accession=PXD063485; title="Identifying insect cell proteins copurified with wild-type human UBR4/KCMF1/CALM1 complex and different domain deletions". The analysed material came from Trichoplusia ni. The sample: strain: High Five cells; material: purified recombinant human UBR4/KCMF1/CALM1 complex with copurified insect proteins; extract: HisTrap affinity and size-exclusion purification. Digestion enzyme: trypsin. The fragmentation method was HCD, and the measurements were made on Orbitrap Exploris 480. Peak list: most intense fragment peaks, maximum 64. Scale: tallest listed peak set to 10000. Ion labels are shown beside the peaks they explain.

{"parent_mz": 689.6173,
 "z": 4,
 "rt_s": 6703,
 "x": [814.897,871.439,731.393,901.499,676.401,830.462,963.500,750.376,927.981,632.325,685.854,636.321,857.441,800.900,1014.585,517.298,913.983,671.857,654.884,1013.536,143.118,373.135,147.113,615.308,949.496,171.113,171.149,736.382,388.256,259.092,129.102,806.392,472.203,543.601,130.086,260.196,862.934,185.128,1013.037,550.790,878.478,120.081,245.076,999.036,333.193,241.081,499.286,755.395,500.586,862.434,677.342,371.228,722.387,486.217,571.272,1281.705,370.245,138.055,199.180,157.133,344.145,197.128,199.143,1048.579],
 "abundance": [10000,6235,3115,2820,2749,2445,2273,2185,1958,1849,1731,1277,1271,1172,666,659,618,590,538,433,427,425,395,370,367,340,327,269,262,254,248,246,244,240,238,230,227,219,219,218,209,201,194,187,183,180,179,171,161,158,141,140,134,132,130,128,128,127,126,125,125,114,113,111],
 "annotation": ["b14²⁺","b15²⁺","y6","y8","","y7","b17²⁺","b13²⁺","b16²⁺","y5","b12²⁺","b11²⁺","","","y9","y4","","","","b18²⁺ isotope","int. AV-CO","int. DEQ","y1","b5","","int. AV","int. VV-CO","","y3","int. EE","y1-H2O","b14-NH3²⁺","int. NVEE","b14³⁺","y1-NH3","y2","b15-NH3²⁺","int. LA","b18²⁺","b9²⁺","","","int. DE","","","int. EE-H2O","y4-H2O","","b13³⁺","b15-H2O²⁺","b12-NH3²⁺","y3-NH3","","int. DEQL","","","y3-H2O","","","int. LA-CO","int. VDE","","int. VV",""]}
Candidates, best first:
#1 SERLELRSEGNVEELLAVVDEQLK - 0.99
Molecular formula: C117H199N33O43 | Calculated mass: 2754.4400 Da | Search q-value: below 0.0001 | Taxon: Trichoplusia ni | Measured neutral mass: 2754.440 Da | Order taken from the database: S1-E5, L6-E9, G10-N11